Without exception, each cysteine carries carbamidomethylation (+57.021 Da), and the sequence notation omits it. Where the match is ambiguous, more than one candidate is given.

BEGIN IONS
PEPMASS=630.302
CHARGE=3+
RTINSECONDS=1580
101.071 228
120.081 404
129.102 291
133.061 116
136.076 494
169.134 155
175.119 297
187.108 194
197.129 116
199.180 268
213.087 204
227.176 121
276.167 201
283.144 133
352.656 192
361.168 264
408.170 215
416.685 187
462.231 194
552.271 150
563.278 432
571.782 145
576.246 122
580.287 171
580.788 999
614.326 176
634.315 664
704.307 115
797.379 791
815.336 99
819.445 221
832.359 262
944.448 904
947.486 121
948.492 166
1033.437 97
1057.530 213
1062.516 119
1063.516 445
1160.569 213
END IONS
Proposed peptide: M[Oxidation]KDGQQQIFYATGETR
Estimated probability: 99%
Other possibilities: n/a
Mods: oxidation on M1
Molecular formula: C80H125N23O28S
Theoretical neutral mass: 1887.8785 Da
Bond coverage: 10 of 15
Protein: Chaperone protein HtpG (htpG, P9WMJ7)
Residues: 438-453
Protein's organism: Mycobacterium tuberculosis
Fragment annotation: 101.07 (imm(Q)) | 120.08 (imm(F)) | 136.08 (imm(Y)) | 175.12 (y1) | 276.17 (y2) | 352.66 (b6++) | 408.17 (b7-NH3++) | 416.69 (b7++) | 462.23 (y4) | 563.28 (y5) | 576.25 (b5) | 634.32 (y6) | 704.31 (b6) | 797.38 (y7) | 815.34 (b7-NH3) | 832.36 (b7) | 944.45 (y8) | 1057.53 (y9)

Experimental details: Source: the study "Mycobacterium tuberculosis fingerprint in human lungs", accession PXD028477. Species in the dataset: Homo sapiens and Mycobacterium tuberculosis H37Rv. Experimental condition: material: exhaled breath condensate; extract: total protein, trypsin digest. Cleavage enzyme: trypsin. Instrument: Q Exactive HF-X.